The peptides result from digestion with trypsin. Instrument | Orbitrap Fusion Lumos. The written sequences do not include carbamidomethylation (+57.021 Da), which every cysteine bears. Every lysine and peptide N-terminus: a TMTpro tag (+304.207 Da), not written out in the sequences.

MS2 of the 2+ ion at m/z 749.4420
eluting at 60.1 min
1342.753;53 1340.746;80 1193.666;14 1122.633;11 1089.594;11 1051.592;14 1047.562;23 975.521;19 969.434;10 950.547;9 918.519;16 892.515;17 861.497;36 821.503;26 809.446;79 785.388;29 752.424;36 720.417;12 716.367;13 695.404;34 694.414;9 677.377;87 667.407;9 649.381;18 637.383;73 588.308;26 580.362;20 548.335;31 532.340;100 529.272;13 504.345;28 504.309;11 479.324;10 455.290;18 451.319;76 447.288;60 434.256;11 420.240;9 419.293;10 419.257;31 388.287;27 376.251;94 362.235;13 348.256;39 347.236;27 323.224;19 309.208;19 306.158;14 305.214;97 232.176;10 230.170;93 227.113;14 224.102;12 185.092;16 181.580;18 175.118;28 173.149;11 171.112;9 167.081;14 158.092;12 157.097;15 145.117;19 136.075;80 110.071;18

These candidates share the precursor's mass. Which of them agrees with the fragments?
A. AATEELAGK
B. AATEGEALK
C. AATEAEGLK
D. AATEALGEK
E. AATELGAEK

Answer D: AATEALGEK. Matches among the b and y ions: 10 for A, 10 for B, 10 for C, 14 for D and 12 for E.

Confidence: firm
Ion assignments: 451.319: y1 +K, 580.362: y2 +E, 637.383: y3 +G, 821.503: y5 +AL, 950.547: y6 +E, 1051.592: y7 +T, 1122.633: y8 +A, 376.251: b1 +A, 447.288: b2 +A, 548.335: b3 +T, 677.377: b4 +E, 861.497: b6 +AL, 918.519: b7 +G, 1047.562: b8 +E, 348.256: a1, 419.293: a2, 649.381: a4, 305.214: cleaved tag